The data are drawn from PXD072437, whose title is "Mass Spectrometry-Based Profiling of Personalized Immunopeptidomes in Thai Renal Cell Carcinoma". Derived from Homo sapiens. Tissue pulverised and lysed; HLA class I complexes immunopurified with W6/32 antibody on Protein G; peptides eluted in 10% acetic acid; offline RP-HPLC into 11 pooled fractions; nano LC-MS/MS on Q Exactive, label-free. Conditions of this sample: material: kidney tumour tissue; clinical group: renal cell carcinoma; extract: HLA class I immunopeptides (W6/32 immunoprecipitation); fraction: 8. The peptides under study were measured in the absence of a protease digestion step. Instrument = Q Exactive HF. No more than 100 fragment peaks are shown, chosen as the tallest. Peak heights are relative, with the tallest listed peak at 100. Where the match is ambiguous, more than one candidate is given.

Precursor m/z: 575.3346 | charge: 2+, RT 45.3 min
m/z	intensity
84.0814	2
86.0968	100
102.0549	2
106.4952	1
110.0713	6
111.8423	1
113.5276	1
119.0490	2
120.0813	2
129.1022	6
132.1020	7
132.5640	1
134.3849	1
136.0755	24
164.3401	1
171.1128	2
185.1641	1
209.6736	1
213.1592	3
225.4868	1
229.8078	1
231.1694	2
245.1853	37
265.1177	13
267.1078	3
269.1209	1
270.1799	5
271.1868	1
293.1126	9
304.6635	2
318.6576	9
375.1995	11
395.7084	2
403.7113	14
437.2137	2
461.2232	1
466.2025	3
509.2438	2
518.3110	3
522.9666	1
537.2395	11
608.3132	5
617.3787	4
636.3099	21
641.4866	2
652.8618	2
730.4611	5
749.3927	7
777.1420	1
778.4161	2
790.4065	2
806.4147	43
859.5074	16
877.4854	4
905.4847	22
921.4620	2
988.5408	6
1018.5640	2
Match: HEAQAVLGVLL (confidence 0.99)
Mods: none
Calculated monoisotopic mass: 1148.6554 Da
Precursor mass error: -0.6 ppm
Intensity explained: 73%
Backbone bonds with an ion: 8 of 10
Neutral mass: 1148.655 Da
Order taken from the database: H1-E2, A3-Q4
Peak identities: y(1) at 132.1020, y(2) at 245.1853, b(2) at 267.1078, b(4) at 466.2025, b(5) at 537.2395, b(5)++ at 269.1209, b(6) at 636.3099, b(6)++ at 318.6576, b(7) at 749.3927, b(7)++ at 375.1995, b(8) at 806.4147, b(8)++ at 403.7113, b(9) at 905.4847, b(10) at 1018.5640, a(5) at 509.2438, a(6) at 608.3132, a(8) at 778.4161, a(9) at 877.4854, int(AV) at 171.1128, int(VL-CO) at 185.1641, int(VL) at 213.1592, int(VLG) at 270.1799, immonium L/I at 86.0968, immonium E at 102.0549, immonium H at 110.0713